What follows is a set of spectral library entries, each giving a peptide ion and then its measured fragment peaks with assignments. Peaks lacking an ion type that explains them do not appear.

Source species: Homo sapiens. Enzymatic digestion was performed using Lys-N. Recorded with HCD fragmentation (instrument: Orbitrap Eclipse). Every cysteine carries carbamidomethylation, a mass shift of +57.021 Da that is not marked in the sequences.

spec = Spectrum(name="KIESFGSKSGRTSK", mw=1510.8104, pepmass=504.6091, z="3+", mass=np.array([129.102,454.255,498.602,498.932,527.783,548.314,571.306,618.316,626.817,627.309,635.343,635.818,692.362,763.448,1141.600]), intensity=np.array([98,10,16,62,15,11,21,11,13,22,56,78,100,14,15]), assignment=["y1-H2O","y9 2+","prec-H2O 3+","prec-NH3 3+","y10 2+","y5","y11 2+","y6-NH3","y12-H2O 2+","y12-NH3 2+","y6","y12 2+","y13 2+","y7","y11"])
Reliability: 99%